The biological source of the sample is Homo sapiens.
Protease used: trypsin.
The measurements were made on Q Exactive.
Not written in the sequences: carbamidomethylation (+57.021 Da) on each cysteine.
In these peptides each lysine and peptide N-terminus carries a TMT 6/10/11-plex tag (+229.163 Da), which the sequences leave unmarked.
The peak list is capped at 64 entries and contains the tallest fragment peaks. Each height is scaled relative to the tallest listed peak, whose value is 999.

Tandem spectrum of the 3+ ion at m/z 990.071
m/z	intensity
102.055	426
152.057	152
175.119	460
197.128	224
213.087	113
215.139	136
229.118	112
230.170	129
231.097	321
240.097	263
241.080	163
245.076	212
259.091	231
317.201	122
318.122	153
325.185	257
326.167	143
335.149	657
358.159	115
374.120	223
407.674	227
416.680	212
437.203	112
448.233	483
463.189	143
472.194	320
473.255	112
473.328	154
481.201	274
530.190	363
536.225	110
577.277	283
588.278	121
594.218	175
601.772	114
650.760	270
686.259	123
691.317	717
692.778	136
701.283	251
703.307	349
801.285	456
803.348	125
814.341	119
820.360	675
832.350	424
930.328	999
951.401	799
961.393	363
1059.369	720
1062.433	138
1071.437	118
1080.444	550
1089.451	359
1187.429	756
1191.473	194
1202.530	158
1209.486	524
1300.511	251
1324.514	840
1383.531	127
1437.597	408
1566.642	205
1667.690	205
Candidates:
1. SS(ph)SDDEEQLTELDEEMENEICR at M+1	0.60
2. SSS(ph)DDEEQLTELDEEMENEICR at M+1	0.35
Protein's organism: Homo sapiens
Annotation (top candidate): 175.119 -> y1 +R, 335.149 -> y2 +C, 448.233 -> y3 +I, 577.277 -> y4 +E, 691.317 -> y5 +N, 820.360 -> y6 +E, 951.401 -> y7 +M, 1080.444 -> y8 +E, 1209.486 -> y9 +E, 1324.514 -> y10 +D, 1437.597 -> y11 +L, 1566.642 -> y12 +E, 1667.690 -> y13 +T, 317.201 -> b1 +S, 686.259 -> b4 +S(ph)SD, 801.285 -> b5 +D, 930.328 -> b6 +E, 1059.369 -> b7 +E, 1187.429 -> b8 +Q, 1300.511 -> b9 +L, 318.122 -> y2-NH3, 1062.433 -> y8-H2O, 1191.473 -> y9-H2O, 473.255 -> b3-H3PO4, 588.278 -> b4-H3PO4, 703.307 -> b5-H3PO4, 832.350 -> b6-H3PO4, 961.393 -> b7-H3PO4, 1089.451 -> b8-H3PO4, 1202.530 -> b9-H3PO4, 197.128 -> internal LT-H2O, 213.087 -> internal TE-H2O, 215.139 -> internal LT, 229.118 -> internal LD, 231.097 -> internal TE, 241.080 -> internal EE-H2O, 245.076 -> internal DE, 259.091 -> internal EE, 358.159 -> internal ELD, 374.120 -> internal DEE, 102.055 -> imm(E), 230.170 -> tag ion